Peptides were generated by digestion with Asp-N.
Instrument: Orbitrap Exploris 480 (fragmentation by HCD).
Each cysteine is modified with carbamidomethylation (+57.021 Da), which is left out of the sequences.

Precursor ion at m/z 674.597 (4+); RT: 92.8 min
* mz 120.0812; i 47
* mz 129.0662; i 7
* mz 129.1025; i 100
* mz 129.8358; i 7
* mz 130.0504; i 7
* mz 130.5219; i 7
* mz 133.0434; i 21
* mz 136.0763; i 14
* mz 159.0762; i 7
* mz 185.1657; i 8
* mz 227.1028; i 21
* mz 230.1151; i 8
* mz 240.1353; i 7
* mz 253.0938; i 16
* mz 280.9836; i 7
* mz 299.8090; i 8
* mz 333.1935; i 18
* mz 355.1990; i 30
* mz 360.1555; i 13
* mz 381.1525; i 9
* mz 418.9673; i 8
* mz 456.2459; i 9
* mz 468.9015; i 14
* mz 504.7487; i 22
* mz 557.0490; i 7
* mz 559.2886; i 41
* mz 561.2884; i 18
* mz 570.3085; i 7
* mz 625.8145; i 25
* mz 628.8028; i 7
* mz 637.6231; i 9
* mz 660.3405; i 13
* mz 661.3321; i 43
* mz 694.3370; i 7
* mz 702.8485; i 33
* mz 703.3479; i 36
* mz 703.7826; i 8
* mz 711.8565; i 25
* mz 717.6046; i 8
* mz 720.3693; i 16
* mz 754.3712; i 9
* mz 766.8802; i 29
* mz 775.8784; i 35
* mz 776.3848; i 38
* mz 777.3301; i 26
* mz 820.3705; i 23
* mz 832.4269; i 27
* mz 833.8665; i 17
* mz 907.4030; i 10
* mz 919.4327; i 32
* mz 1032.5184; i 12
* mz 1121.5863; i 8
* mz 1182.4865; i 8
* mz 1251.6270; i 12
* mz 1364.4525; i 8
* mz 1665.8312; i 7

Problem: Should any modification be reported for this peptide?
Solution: No modifications to list.

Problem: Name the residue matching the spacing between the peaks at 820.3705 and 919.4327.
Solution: The residue mass of valine (V) is 99.0684, which matches the gap of 99.0622.

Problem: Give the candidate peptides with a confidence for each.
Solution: DHQLTREQIEATQLIVCTPEKW (probable, 90%)

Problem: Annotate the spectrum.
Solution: Imm-C(cam) at 133.0434, int. PE at 227.1028, int. TQ at 230.1151, b2 at 253.0938, y2 at 333.1935, int. PEK at 355.1990, b3 at 381.1525, int. TPEK at 456.2459, b8^2+ at 504.7487, y4 at 559.2886, b9^2+ at 561.2884, b10^2+ at 625.8145, y5 at 660.3405, b11^2+ at 661.3321, b12-H2O^2+ at 702.8485, b12-NH3^2+ at 703.3479, b12^2+ at 711.8565, b13-H2O^2+ at 766.8802, b13^2+ at 775.8784, b13^2+ 13C at 776.3848, y6 at 820.3705, b14^2+ at 832.4269, y7 at 919.4327, y8 at 1032.5184, b9 at 1121.5863

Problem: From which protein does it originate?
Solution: U5 small nuclear ribonucleoprotein 200 kDa helicase (LOC113505650, A0A7E5WTU0), residues 575 to 596.

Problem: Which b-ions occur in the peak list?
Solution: b2, b3, b8, b9, b10, b11, b12, b13 and b14.

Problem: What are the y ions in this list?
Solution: y2, y4, y5, y6, y7 and y8.